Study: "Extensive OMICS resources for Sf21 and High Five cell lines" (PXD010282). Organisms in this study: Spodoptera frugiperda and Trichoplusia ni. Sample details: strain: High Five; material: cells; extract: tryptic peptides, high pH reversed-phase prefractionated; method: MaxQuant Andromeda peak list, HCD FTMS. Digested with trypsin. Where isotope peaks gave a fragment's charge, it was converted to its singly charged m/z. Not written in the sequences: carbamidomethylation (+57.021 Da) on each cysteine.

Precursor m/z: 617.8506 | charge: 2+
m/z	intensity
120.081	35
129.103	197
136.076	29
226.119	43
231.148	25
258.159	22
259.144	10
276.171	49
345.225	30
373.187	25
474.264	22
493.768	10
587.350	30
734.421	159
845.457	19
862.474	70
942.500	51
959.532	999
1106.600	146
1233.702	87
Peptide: KFPQFLEGIR - confident
Mass error: -0.3 ppm
Matched intensity: 83%
Backbone bonds with an ion: 7 of 9
Protein: Adenosylhomocysteinase (LOC113493478, A0A7E5VG48)
Taxon: Trichoplusia ni
Precursor neutral mass: 1233.687 Da
Order not fixed by the main ion series: G8-R10
Explained peaks: 959.532 y(8) | 734.421 y(6) | 1106.600 y(9) | 862.474 y(7) | 942.500 y(8)-NH3 | 276.171 b(2) | 226.119 internal PQ | 120.081 imm(F) | 587.350 y(5) | 345.225 y(3) | 373.187 internal FPQ | 474.264 y(4) | 258.159 b(2)-H2O | 845.457 y(7)-NH3 | 259.144 b(2)-NH3